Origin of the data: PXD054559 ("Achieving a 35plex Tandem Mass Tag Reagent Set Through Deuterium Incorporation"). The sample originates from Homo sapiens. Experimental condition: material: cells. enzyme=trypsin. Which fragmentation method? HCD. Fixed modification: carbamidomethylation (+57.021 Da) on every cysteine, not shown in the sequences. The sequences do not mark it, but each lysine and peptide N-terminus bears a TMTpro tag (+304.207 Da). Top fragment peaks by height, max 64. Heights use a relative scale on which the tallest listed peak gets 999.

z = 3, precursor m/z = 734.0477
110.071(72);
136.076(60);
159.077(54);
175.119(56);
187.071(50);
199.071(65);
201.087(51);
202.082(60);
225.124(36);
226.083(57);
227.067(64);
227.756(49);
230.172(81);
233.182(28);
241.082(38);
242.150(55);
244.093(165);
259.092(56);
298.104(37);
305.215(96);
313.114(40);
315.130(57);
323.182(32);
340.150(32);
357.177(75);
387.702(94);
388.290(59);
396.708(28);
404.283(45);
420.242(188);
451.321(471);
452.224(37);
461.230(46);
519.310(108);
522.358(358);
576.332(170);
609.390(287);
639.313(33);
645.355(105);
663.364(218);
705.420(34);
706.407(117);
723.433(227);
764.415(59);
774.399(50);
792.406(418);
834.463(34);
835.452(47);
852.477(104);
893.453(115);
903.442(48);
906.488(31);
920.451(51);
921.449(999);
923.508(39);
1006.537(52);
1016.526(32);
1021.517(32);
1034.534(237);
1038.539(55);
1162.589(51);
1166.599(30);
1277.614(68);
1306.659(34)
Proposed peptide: DVGSEEIQDAENSAK 99%
Elemental formula: C79[13C]14H152N20[15N]4O36
Monoisotopic mass: 2199.1152 Da
Precursor mass error: +2.7 ppm
Bonds covered: 14 of 14
Fragment ions:
m/z 159.077: internal SA
m/z 187.071: internal DA
m/z 201.087: internal AE
m/z 202.082: internal NS
m/z 241.082: internal EE-H2O
m/z 242.150: internal IQ
m/z 244.093: internal QD
m/z 259.092: internal EE
m/z 305.215: cleaved tag
m/z 315.130: internal QDA
m/z 357.177: internal IQD
m/z 420.242: b1
m/z 451.321: y1
m/z 519.310: b2
m/z 522.358: y2
m/z 576.332: b3
m/z 609.390: y3
m/z 645.355: b4-H2O
m/z 663.364: b4
m/z 705.420: y4-H2O
m/z 706.407: y4-NH3
m/z 723.433: y4
m/z 764.415: a5
m/z 774.399: b5-H2O
m/z 792.406: b5
m/z 834.463: y5-H2O
m/z 835.452: y5-NH3
m/z 852.477: y5
m/z 893.453: a6
m/z 903.442: b6-H2O
m/z 906.488: y6-NH3
m/z 921.449: b6
m/z 923.508: y6
m/z 1006.537: a7
m/z 1016.526: b7-H2O
m/z 1021.517: y7-NH3
m/z 1034.534: b7
m/z 1038.539: y7
m/z 1162.589: b8
m/z 1166.599: y8
m/z 1277.614: b9